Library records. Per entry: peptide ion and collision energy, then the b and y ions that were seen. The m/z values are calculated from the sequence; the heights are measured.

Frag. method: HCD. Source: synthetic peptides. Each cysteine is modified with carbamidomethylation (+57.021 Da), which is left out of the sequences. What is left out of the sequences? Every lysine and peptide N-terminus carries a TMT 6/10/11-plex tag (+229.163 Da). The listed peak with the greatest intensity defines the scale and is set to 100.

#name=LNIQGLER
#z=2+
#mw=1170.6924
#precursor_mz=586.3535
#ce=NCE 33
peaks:
175.119 : 100.0 y1,
755.461 : 42.0 b5,
829.453 : 37.0 y7,
343.254 : 34.0 b1,
997.588 : 34.0 b7,
698.440 : 31.0 b4,
570.381 : 28.0 b3,
457.297 : 27.0 b2,
868.545 : 26.0 b6,
602.326 : 13.0 y5,
715.410 : 12.0 y6,
474.267 : 10.0 y4,
304.162 : 4.0 y2,
301.666 : 1.0 y5^2+,
417.246 : 1.0 y3

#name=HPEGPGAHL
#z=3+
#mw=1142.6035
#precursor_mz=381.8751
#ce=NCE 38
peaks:
367.229 : 100.0 b1,
269.161 : 35.0 y2,
402.714 : 19.0 b6^2+,
325.677 : 18.0 b4^2+,
650.346 : 16.0 b4,
374.203 : 9.0 b5^2+,
593.324 : 9.0 b3,
184.118 : 8.0 b1^2+,
551.294 : 7.0 y6,
494.272 : 6.0 y5,
297.166 : 5.0 b3^2+,
397.219 : 5.0 y4,
132.102 : 3.0 y1,
340.198 : 3.0 y3,
804.420 : 3.0 b6,
232.645 : 2.0 b2^2+,
247.640 : 2.0 y5^2+,
680.336 : 2.0 y7,
464.282 : 1.0 b2

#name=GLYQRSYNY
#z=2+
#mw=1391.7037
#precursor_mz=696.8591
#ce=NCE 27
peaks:
606.322 : 100.0 b8^2+,
424.253 : 42.0 b5^2+,
691.398 : 40.0 b4,
563.339 : 38.0 b3,
400.276 : 35.0 b2,
296.124 : 28.0 y2,
549.301 : 22.0 b7^2+,
467.769 : 21.0 b6^2+,
993.442 : 21.0 y7,
287.192 : 19.0 b1,
182.081 : 10.0 y1,
1106.526 : 10.0 y8,
702.321 : 8.0 y5,
459.187 : 4.0 y3,
847.499 : 4.0 b5,
1097.594 : 4.0 b7

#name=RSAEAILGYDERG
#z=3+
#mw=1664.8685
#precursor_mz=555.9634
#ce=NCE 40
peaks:
361.183 : 100.0 y3,
337.195 : 54.0 b4^2+,
696.295 : 54.0 y6,
372.714 : 47.0 b5^2+,
809.379 : 36.0 y7,
429.256 : 32.0 b6^2+,
744.420 : 30.0 b5,
653.354 : 29.0 b10^2+,
514.309 : 20.0 b8^2+,
673.383 : 20.0 b4,
232.140 : 17.0 y2,
857.504 : 14.0 b6,
485.798 : 13.0 b7^2+,
476.210 : 9.0 y4,
639.273 : 9.0 y5,
922.463 : 5.0 y8,
993.500 : 5.0 y9,
193.639 : 4.0 b1^2+,
237.155 : 4.0 b2^2+,
595.840 : 4.0 b9^2+,
1027.610 : 4.0 b8,
272.674 : 3.0 b3^2+,
386.271 : 2.0 b1,
544.340 : 2.0 b3,
970.588 : 2.0 b7,
717.875 : 1.0 b11^2+,
1193.580 : 1.0 y11

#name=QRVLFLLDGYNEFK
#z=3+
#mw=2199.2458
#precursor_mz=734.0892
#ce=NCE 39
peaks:
607.877 : 100.0 b8^2+,
376.276 : 57.0 y1,
523.344 : 56.0 y2,
493.821 : 40.0 b6^2+,
636.387 : 37.0 b9^2+,
437.279 : 30.0 b5^2+,
766.430 : 30.0 y4,
652.387 : 25.0 y3,
550.363 : 19.0 b7^2+,
120.081 : 14.0 F immonium,
774.940 : 12.0 b11^2+,
363.745 : 10.0 b4^2+,
717.919 : 10.0 b10^2+,
257.669 : 9.0 b2^2+,
873.551 : 9.0 b5,
1101.541 : 9.0 y7,
1214.746 : 8.0 b8,
839.462 : 6.0 b12^2+,
1271.767 : 6.0 b9,
726.482 : 5.0 b4,
929.493 : 4.0 y5,
307.203 : 3.0 b3^2+,
358.229 : 3.0 b1,
514.330 : 3.0 b2,
1099.719 : 3.0 b7,
613.398 : 2.0 b3,
922.019 : 2.0 y13^2+,
912.996 : 1.0 b13^2+,
1434.831 : 1.0 b10

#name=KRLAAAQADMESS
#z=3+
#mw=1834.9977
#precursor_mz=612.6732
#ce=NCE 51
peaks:
106.050 : 100.0 y1,
535.366 : 96.4 b6^2+,
499.847 : 94.0 b5^2+,
599.395 : 80.7 b7^2+,
193.082 : 72.3 y2,
692.427 : 59.0 b9^2+,
464.329 : 44.6 b4^2+,
372.268 : 32.5 b2^2+,
428.810 : 18.1 b3^2+,
587.428 : 15.7 b1,
1069.725 : 13.3 b6,
634.914 : 12.0 b8^2+,
743.529 : 6.0 b2

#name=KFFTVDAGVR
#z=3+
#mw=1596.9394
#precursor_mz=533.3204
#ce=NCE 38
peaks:
402.246 : 100.0 y4,
598.858 : 85.0 b6^2+,
175.119 : 39.0 y1,
662.887 : 35.0 b8^2+,
491.810 : 22.0 b4^2+,
441.286 : 18.0 b3^2+,
367.752 : 14.0 b2^2+,
634.376 : 14.0 b7^2+,
294.218 : 13.0 b1^2+,
517.273 : 9.0 y5,
717.389 : 9.0 y7,
541.344 : 8.0 b5^2+,
1011.526 : 7.0 y9,
616.341 : 6.0 y6,
712.421 : 5.0 b9^2+,
864.457 : 5.0 y8,
331.209 : 3.0 y3,
587.428 : 3.0 b1,
274.187 : 1.0 y2,
1324.767 : 1.0 b8

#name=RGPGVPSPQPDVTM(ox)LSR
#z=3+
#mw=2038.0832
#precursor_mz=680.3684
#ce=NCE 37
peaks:
659.359 : 100.0 b11^2+,
553.319 : 70.0 b9^2+,
934.466 : 35.0 y8,
440.764 : 32.0 b7^2+,
696.435 : 26.0 b5,
880.520 : 17.0 b7,
348.721 : 15.0 b5^2+,
397.248 : 15.0 b6^2+,
467.737 : 11.0 y8^2+,
489.290 : 9.0 b8^2+,
722.387 : 9.0 y6,
1105.632 : 7.0 b9,
175.119 : 6.0 y1,
299.187 : 5.0 b4^2+,
386.271 : 5.0 b1,
623.318 : 5.0 y5,
540.346 : 4.0 b3,
597.367 : 4.0 b4,
837.413 : 4.0 y7,
312.163 : 3.0 y5^2+,
708.893 : 3.0 b12^2+,
1159.578 : 3.0 y10,
262.151 : 2.0 y2,
443.293 : 2.0 b2,
759.417 : 2.0 b13^2+,
1062.525 : 2.0 y9,
522.270 : 1.0 y4,
601.846 : 1.0 b10^2+,
832.935 : 1.0 b14^2+